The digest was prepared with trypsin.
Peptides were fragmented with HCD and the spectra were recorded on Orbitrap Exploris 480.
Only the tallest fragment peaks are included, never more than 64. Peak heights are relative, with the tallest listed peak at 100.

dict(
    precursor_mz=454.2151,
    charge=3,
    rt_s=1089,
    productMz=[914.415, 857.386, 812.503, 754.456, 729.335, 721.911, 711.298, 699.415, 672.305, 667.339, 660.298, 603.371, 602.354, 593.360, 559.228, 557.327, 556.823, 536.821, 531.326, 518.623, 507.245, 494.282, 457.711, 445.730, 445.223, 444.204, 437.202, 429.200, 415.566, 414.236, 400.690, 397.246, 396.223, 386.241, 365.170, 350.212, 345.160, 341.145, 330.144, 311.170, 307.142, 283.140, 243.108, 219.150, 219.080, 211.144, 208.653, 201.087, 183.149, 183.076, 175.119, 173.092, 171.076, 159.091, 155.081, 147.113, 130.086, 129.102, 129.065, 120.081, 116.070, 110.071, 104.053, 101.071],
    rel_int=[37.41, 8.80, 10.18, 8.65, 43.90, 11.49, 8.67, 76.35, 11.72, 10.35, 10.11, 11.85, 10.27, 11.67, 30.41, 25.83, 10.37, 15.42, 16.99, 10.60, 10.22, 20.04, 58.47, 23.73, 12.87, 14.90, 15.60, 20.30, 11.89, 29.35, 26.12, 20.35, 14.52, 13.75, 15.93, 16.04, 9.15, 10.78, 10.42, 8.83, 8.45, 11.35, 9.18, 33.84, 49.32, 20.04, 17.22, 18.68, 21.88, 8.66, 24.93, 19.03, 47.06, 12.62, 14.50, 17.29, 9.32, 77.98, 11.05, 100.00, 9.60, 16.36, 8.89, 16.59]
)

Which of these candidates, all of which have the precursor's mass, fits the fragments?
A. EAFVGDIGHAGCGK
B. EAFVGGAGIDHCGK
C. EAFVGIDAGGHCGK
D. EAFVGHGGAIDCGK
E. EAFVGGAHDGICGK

B; EAFVGGAGIDHCGK.

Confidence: 0.99
Ions assigned: 110.071 -> immonium H; 120.081 -> immonium F; 129.102 -> y1-H2O; 130.086 -> y1-NH3; 147.113 -> y1; 173.092 -> a2; 183.076 -> b2-H2O; 201.087 -> b2; 243.108 -> internal GGAG; 307.142 -> y3; 330.144 -> b3-H2O; 365.170 -> y7++; 400.690 -> y8++; 429.200 -> y9++; 444.204 -> y4; 457.711 -> y10++; 507.245 -> y11++; 559.228 -> y5; 672.305 -> y6; 729.335 -> y7; 857.386 -> y9; 914.415 -> y10
Probable co-eluting peptide: DMGDKLPADLKR (3+), giving 175.119 -> y1; 531.326 -> y4; 660.298 -> b6; 699.415 -> y6; 812.503 -> y7